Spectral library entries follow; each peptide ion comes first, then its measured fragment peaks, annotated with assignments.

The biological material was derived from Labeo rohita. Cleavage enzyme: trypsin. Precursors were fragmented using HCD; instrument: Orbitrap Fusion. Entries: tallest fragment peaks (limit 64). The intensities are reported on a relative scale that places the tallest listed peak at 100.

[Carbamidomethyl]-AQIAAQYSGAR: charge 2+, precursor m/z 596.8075
101.070=37 a1
110.070=21
120.080=9
127.085=6
129.101=33
130.085=7
136.075=18 Y immonium
141.101=8
143.117=7
146.091=37
147.112=11
155.080=8
159.075=7
169.095=11
171.076=8
171.111=7
173.472=76
175.118=13 y1
183.076=10
185.127=8 internal IA
186.122=28
212.101=19
214.117=13
229.128=11 a2
239.112=13 b2-H2O
246.126=26
257.123=79 b2
297.154=8
325.187=9
356.068=11
357.066=13
358.066=19
370.207=16 b3
390.208=7 y4
421.182=6
434.240=11
512.281=7 b5
536.243=8 y5-NH3
543.780=7
544.289=7
544.752=7
553.272=10 y5
554.260=6
563.213=8
587.293=14
602.285=10
680.306=6
681.325=18 y6
700.371=10
752.363=42 y7
764.368=13
787.367=12
823.399=100 y8
872.392=7
902.432=11
918.440=8
936.482=81 y9
950.431=8
952.467=10
960.479=7
1007.445=11
1021.462=7
1047.513=12 y10-NH3
1064.536=7 y10
Reliability: good, 85%

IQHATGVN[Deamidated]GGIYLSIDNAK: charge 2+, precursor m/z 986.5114
110.070=39 H immonium
129.101=12 y1-H2O
130.085=6 y1-NH3
136.074=7 Y immonium
147.111=15 y1
173.462=18
173.481=18
181.106=8 internal HA-CO
209.102=48 internal HA
218.148=14 y2
225.122=6 b2-NH3
242.148=10 b2
248.112=8
294.117=11
310.148=15 internal HAT
315.165=6 y3-NH3
332.191=33 y3
337.159=6 internal QHA
361.196=11 b3-H2O
365.154=28
379.206=100 b3
422.245=9 a4
430.192=13 y4-NH3
447.218=35 y4
450.243=49 b4
466.237=16
501.226=6
533.281=10 b5-H2O
551.291=26 b5
560.298=16 y5
581.265=14
590.299=7 b6-H2O
608.311=20 b6
647.333=54 y6
679.381=13 a7
689.362=10 b7-H2O
707.379=51 b7
743.390=7 y7-NH3
760.414=24 y7
822.406=20 b8
856.931=17 y17-H2O 2+
857.427=20 y17-NH3 2+
865.935=86 y17 2+
906.460=7 y8-NH3
920.957=11 y18-H2O 2+
923.477=29 y8
936.452=10 b10
944.508=6
968.496=7
977.499=30 precursor-H2O 2+
1049.526=16 b11
1093.585=11 y10
1150.604=62 y11
1212.594=13 b12
1227.599=10
1248.626=7
1265.631=92 y12
1325.678=15 b13
1364.699=11 y13
1412.704=6 b14
1421.719=37 y14
1522.770=50 y15
1593.809=25 y16
1730.878=9
Reliability: firm, 99%